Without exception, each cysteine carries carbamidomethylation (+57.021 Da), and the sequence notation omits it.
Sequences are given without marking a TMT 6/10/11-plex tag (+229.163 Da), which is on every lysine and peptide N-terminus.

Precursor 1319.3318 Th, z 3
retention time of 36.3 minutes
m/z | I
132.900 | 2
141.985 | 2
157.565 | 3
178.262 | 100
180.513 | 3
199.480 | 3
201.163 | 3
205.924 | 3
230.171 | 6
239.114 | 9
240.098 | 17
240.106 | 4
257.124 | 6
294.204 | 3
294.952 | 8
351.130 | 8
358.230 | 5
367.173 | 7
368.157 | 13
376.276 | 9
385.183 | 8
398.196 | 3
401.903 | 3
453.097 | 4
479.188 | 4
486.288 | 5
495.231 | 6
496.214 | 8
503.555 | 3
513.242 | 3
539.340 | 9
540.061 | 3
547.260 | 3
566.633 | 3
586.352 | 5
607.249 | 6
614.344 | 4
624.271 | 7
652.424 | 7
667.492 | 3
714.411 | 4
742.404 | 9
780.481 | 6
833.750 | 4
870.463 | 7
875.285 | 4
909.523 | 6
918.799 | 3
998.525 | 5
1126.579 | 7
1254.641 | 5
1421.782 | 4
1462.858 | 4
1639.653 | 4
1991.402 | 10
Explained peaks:
742.404 → b4
376.276 → y1
539.340 → y2
385.183 → QQQ internal
652.424 → y3
1126.579 → b7
870.463 → b5
909.523 → y5
230.171 → intact tag
780.481 → y4
1254.641 → b8
586.352 → a3
998.525 → b6
358.230 → b1
486.288 → b2
714.411 → a4
614.344 → b3
513.242 → QQQQ internal
Peptide: QQQQQQQQQQQQQQQQQQQQQQEQLYK (near certain)
Precursor mass error: +1.2 ppm
Bond coverage: 13 of 26
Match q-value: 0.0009
From protein: Protein PRRC2B isoform X2 (Prrc2b, A0A9J7K6T5)
Taxon: Cricetulus griseus
Precursor neutral mass: 3954.974 Da
Order not shown by the fragments: none

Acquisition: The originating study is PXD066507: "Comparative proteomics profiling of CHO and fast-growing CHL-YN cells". The sample is from Cricetulus griseus. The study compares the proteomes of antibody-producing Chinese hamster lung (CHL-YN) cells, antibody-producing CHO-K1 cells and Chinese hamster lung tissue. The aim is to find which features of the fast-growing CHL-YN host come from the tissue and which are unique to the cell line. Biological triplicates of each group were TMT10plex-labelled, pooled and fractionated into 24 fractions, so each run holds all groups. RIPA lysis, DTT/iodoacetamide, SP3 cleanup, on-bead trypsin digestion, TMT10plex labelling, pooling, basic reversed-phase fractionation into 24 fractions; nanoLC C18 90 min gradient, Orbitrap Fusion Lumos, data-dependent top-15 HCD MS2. The sample: tmt channels: CHO-K1-IgG cells, CHL-YN-IgG cells, lung tissue (triplicates); fraction: 23. Enzyme: trypsin. The instrument was Orbitrap Fusion Lumos, and the fragmentation method was HCD.